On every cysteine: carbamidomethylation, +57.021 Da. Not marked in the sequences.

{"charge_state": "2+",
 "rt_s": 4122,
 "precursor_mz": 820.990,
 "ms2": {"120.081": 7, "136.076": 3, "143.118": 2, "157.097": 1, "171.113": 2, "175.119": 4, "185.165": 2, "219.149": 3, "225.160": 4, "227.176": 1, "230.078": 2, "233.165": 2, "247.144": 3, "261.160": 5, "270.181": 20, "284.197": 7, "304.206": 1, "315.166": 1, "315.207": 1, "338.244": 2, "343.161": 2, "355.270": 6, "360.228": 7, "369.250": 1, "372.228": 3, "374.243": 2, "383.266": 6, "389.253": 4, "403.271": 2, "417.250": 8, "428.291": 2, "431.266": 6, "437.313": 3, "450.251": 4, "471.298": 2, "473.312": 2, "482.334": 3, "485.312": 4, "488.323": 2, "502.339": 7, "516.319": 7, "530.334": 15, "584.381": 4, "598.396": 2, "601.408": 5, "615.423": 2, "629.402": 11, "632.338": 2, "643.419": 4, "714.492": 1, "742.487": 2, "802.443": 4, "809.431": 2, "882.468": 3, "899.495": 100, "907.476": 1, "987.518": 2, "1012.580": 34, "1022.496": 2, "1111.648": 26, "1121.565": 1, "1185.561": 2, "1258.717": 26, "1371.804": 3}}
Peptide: VGLLFVIPGINETIR, 0.99
Chemical formula: C77H129N19O20
Intensity explained: 82%
Backbone bonds with an ion: 10 of 14
Source protein: Predicted flavin-nucleotide-binding protein related to pyridoxine 5'-phosphate oxidase (H16_A2782, Q0K810)
Residues: 98-112
Species: Cupriavidus necator
Precursor neutral mass: 1639.965 Da
Annotation: [(120.081, "imm. F"), (143.118, "int(GL-CO)"), (157.097, "b2"), (171.113, "int(GL)"), (175.119, "y1"), (219.149, "int(FV-CO)"), (227.176, "int(LL)"), (233.165, "int(LF-CO)"), (247.144, "int(FV)"), (261.160, "int(LF)"), (270.181, "b3"), (284.197, "int(GLL)"), (355.270, "a4"), (360.228, "int(LFV)"), (372.228, "y3-NH3"), (374.243, "int(LLF)"), (383.266, "b4"), (389.253, "y3"), (431.266, "int(GLLF)"), (450.251, "y8++"), (473.312, "int(LLFV)"), (502.339, "a5"), (530.334, "b5"), (601.408, "a6"), (629.402, "b6"), (632.338, "y5"), (714.492, "a7"), (742.487, "b7"), (802.443, "y7"), (882.468, "y8-NH3"), (899.495, "y8"), (1012.580, "y9"), (1111.648, "y10"), (1258.717, "y11"), (1371.804, "y12")]

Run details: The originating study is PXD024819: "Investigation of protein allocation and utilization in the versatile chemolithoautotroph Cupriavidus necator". The sample originates from Cupriavidus necator H16. Conditions of this sample: strain: H16 (DSM 428); genome: GCA_000009285.2; material: whole cells; setting: chemostat steady state; medium: minimal medium, ammonium limitation (fructose carbon source); dilution rate: 0.25 per hour. Protease used: trypsin. Data were collected with HCD fragmentation on Q Exactive HF.